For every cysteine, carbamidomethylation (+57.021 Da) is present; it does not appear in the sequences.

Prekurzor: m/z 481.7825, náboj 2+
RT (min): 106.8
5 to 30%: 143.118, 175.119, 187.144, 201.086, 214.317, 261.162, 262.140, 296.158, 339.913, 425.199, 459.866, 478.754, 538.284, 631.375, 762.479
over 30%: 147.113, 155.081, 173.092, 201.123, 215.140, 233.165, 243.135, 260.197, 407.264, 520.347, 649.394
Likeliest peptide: EAIEIFLK (confident)
Mass error: +2.1 ppm
Neutral mass: 961.550 Da
Fragment annotation:
| m/z | ion |
|---|---|
| 147.113 | y1 +K |
| 260.197 | y2 +L |
| 407.264 | y3 +F |
| 520.347 | y4 +I |
| 649.394 | y5 +E |
| 762.479 | y6 +I |
| 201.086 | b2 +EA |
| 631.375 | y5-H2O |
| 296.158 | b3-H2O |
| 425.199 | b4-H2O |
| 538.284 | b5-H2O |
| 173.092 | a2 |
| 215.140 | int(IE-CO) |
| 233.165 | int(IF-CO) |
| 243.135 | int(IE) |
| 261.162 | int(IF) |

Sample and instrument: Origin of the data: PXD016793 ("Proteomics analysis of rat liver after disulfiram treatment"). Sample from Rattus norvegicus. Sample details: strain: Sprague-Dawley; material: liver; treatment: disulfiram; dose: 100 mg/kg body weight; medium: standard diet; time: 12 weeks. Digestion of the proteins employed trypsin. Acquisition details: instrument Q Exactive, fragmentation HCD.